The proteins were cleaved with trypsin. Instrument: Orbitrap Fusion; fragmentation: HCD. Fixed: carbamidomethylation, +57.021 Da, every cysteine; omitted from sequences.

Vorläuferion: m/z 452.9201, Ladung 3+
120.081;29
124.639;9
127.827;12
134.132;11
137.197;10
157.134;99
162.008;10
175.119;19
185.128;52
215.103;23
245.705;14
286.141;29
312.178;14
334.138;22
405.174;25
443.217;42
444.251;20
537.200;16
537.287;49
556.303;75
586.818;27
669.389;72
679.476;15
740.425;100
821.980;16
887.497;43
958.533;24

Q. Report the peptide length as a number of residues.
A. 12 residues in total.

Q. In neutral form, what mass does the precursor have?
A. A neutral mass of 1355.738 Da follows from (m/z − 1.00728) × 3.

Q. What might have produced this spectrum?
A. ALVDAFALLMHR, 99%

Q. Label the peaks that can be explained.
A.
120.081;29 imm(F)
124.639;9 ?
127.827;12 ?
134.132;11 ?
137.197;10 ?
157.134;99 a2
162.008;10 ?
175.119;19 y1
185.128;52 b2
215.103;23 int VD
245.705;14 ?
286.141;29 int VDA
312.178;14 y2
334.138;22 int DAF
405.174;25 ?
443.217;42 y3
444.251;20 y7 2+
537.200;16 ?
537.287;49 y9 2+
556.303;75 y4
586.818;27 y10 2+
669.389;72 y5
679.476;15 ?
740.425;100 y6
821.980;16 ?
887.497;43 y7
958.533;24 y8

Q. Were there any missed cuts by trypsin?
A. None present.